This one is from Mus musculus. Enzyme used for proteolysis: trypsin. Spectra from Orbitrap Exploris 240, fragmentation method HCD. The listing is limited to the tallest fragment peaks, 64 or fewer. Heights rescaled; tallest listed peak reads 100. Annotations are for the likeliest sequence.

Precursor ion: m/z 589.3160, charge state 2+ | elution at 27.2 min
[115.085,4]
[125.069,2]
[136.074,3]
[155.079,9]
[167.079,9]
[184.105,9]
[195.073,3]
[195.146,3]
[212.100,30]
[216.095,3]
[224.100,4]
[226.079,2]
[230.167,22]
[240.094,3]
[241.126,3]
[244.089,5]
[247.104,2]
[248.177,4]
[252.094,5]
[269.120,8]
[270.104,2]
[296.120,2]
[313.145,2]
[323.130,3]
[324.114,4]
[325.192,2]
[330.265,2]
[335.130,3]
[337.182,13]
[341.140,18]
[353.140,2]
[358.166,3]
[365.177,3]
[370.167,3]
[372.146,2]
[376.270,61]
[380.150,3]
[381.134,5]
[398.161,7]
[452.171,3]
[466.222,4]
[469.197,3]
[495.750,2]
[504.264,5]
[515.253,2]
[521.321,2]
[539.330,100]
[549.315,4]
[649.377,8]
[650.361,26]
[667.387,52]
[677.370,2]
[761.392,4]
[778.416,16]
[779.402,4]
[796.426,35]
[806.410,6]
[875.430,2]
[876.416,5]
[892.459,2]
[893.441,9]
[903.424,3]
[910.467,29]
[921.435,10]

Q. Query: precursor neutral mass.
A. Using (m/z − 1.00728) × 2, the mass is 1176.617 Da.

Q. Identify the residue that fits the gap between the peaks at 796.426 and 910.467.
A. The gap comes to 114.041. The residue that fits is asparagine (N), residue mass 114.043.

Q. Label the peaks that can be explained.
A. 376.270 (y1 +K[+229.1629]), 539.330 (y2 +Y), 667.387 (y3 +Q), 796.426 (y4 +E), 910.467 (y5 +N), 504.264 (y6++ +P), 521.321 (y2-H2O), 649.377 (y3-H2O), 650.361 (y3-NH3), 778.416 (y4-H2O), 779.402 (y4-NH3), 892.459 (y5-H2O), 893.441 (y5-NH3), 495.750 (y6-NH3++), 365.177 (b4-NH3), 155.079 (GP internal), 184.105 (PN-CO internal), 212.100 (PN internal), 216.095 (NE-CO internal), 226.079 (NE-H2O internal), 244.089 (NE internal), 269.120 (GPN internal), 323.130 (PNE-H2O internal), 341.140 (PNE internal), 372.146 (NEQ internal), 398.161 (GPNE internal), 469.197 (PNEQ internal), 136.074 (immonium Y), 230.167 (whole tag)

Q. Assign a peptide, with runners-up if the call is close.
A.
- LGPNEQYK[+229.1629] (prob. 0.99)